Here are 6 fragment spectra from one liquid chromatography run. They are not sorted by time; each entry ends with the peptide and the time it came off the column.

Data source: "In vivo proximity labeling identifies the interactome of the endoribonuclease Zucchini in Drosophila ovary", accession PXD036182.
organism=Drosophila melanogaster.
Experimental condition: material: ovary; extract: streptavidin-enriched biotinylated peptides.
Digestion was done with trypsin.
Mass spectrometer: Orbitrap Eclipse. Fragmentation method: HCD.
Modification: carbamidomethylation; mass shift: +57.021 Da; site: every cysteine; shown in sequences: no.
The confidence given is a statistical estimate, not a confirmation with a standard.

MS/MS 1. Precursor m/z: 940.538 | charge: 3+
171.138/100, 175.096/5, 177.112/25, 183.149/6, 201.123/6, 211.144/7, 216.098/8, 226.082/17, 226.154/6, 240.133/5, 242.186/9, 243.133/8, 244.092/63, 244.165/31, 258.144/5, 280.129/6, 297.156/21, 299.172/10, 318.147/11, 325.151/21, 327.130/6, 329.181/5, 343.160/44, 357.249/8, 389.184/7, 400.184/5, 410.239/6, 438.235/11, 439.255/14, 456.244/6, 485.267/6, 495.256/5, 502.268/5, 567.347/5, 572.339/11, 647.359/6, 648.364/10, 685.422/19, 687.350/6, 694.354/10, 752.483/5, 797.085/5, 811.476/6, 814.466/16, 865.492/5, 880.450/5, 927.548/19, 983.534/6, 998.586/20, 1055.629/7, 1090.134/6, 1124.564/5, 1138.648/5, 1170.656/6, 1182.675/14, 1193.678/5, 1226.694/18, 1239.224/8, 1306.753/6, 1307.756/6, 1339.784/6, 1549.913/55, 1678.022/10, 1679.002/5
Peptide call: ENVLGQASVMLKPLIDIALEISQLPK
Chance of being right: 0.99
Could also be: -
Labelled peaks: 244.17: y2, 357.25: y3, 572.34: y5, 685.42: y6, 814.47: y7, 927.55: y8, 998.59: y9, 1226.69: y11, 1339.78: y12, 1549.91: y14, 1678.02: y15, 1090.13: y20 2+, 1182.68: y22 2+, 1239.22: y23 2+, 244.09: b2, 343.16: b3, 456.24: b4, 226.15: y2-H2O, 226.08: b2-H2O, 325.15: b3-H2O, 438.24: b4-H2O, 495.26: b5-H2O, 694.35: b7-H2O, 880.45: b9-H2O, 216.10: a2, 183.15: int PL-CO, 201.12: int IS, 211.14: int PL, 240.13: int ASV-H2O, 242.19: int LK, 243.13: int LE, 258.14: int ASV, 299.17: int LGQ, 318.15: int SVM, 329.18: int ISQ, 389.18: int ASVM, 439.26: int PLID
Elution time: 103.7 minutes

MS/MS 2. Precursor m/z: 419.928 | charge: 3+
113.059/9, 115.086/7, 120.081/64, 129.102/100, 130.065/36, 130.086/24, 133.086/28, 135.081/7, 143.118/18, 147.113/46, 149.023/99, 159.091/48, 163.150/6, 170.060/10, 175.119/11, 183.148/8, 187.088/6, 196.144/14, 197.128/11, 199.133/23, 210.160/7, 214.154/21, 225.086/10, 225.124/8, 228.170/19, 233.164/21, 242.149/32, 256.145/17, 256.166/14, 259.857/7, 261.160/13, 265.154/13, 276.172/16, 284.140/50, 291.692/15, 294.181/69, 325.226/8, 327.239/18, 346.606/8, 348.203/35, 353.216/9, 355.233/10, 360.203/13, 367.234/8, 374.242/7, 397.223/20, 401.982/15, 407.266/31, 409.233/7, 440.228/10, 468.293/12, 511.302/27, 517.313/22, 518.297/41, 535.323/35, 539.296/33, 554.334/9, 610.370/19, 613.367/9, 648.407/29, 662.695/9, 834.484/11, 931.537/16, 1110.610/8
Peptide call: VKVPWLQIFK
Chance of being right: 0.99
Could also be: -
Labelled peaks: 147.11: y1, 294.18: y2, 407.27: y3, 535.32: y4, 648.41: y5, 834.48: y6, 931.54: y7, 228.17: b2, 327.24: b3, 610.37: b5, 129.10: y1-H2O, 130.09: y1-NH3, 276.17: y2-H2O, 517.31: y4-H2O, 518.30: y4-NH3, 409.23: y6-NH3 2+, 210.16: b2-H2O, 325.23: int KVP, 355.23: int LQI, 397.22: int PWL, 511.30: int KVPW, 120.08: imm F, 159.09: imm W
Elution time: 62.3 minutes

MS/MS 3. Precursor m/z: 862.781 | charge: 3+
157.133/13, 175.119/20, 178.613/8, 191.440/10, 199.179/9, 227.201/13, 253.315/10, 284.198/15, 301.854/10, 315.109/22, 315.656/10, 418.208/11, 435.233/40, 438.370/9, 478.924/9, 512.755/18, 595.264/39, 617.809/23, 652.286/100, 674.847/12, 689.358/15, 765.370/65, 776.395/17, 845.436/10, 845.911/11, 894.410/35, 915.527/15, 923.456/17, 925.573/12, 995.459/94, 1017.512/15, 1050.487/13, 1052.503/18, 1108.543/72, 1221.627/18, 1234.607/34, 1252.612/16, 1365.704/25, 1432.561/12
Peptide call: ALNKDFSFELSLLLTELGCPYR
Chance of being right: 0.99
Could also be: -
Labelled peaks: 175.12: y1, 435.23: y3, 595.26: y4, 652.29: y5, 765.37: y6, 894.41: y7, 995.46: y8, 1108.54: y9, 1221.63: y10, 689.36: b6, 776.40: b7, 923.46: b8, 1052.50: b9, 1252.61: b11, 1365.70: b12, 418.21: y3-NH3, 1234.61: b11-H2O, 617.81: b11-H2O 2+, 674.85: b12-NH3 2+, 157.13: a2, 315.11: int GCP
Elution time: 89.0 minutes

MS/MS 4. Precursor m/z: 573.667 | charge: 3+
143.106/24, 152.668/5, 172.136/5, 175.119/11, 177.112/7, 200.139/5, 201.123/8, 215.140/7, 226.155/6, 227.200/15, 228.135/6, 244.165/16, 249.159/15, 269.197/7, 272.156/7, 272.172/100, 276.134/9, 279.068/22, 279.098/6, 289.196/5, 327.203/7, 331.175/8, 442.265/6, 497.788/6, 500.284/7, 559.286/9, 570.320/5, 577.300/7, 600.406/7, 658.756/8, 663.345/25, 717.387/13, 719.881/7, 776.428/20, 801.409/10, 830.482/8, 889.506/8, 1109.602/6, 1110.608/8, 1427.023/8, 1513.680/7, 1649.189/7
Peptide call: LTNIQFLILYIDPR
Chance of being right: 0.99
Could also be: -
Labelled peaks: 175.12: y1, 272.17: y2, 500.28: y4, 663.35: y5, 776.43: y6, 889.51: y7, 215.14: b2, 442.27: b4, 570.32: b5, 717.39: b6, 830.48: b7, 200.14: int NI-CO, 228.14: int NI, 276.13: int QF
Elution time: 80.1 minutes

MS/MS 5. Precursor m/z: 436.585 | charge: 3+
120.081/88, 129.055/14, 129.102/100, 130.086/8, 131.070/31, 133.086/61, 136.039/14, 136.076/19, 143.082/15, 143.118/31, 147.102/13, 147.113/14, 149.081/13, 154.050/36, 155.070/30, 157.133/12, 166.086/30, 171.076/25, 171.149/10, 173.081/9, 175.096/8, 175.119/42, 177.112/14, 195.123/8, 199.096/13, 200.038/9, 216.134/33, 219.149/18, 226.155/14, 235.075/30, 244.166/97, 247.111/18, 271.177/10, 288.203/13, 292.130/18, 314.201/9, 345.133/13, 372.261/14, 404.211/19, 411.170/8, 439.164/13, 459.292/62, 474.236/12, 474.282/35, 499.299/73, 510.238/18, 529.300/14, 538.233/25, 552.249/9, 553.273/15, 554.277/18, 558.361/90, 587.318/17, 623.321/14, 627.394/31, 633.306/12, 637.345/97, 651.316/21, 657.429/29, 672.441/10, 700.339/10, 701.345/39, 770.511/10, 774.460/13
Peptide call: VM(ox)SGFLVVSKPK
Chance of being right: 0.99
Could also be: -
Labelled peaks: 147.11: y1, 244.17: y2, 372.26: y3, 459.29: y4, 558.36: y5, 657.43: y6, 770.51: y7, 247.11: b2, 538.23: b5, 651.32: b6, 129.10: y1-H2O, 130.09: y1-NH3, 226.16: y2-H2O, 474.24: b5-CH4SO, 587.32: b6-CH4SO, 633.31: b6-H2O, 510.24: a5, 623.32: a6, 292.13: int SGF, 439.16: int M(ox)SGF, 120.08: imm F
Elution time: 22.1 minutes

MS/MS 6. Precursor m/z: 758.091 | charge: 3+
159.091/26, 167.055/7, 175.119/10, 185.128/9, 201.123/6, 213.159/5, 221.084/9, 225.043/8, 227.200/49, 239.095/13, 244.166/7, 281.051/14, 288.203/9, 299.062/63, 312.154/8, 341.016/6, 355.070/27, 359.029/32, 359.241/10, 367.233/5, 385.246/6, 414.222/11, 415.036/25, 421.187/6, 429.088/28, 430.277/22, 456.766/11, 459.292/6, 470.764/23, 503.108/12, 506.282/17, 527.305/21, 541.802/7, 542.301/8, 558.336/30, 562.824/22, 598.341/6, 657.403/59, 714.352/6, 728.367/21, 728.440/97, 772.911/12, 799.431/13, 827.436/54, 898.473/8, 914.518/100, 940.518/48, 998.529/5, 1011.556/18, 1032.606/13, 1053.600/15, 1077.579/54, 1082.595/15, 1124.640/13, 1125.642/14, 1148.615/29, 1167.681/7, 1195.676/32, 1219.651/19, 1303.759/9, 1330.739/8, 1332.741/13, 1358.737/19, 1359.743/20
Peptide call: ISGRQADVILAAYWAVQAALR
Chance of being right: 0.99
Could also be: -
Labelled peaks: 175.12: y1, 288.20: y2, 359.24: y3, 430.28: y4, 558.34: y5, 657.40: y6, 728.44: y7, 914.52: y8, 1077.58: y9, 1148.62: y10, 1219.65: y11, 1332.74: y12, 201.12: b2, 542.30: b5, 728.37: b7, 827.44: b8, 414.22: b8 2+, 940.52: b9, 470.76: b9 2+, 1053.60: b10, 527.31: b10 2+, 1124.64: b11, 562.82: b11 2+, 1195.68: b12, 598.34: b12 2+, 1358.74: b13, 772.91: b14 2+, 799.43: b15-H2O 2+, 1167.68: a12, 1330.74: a13, 185.13: int LA, 213.16: int VI, 421.19: int AYW, 159.09: imm W, 1125.64: b11 isotope, 1359.74: b13 isotope
Elution time: 85.4 minutes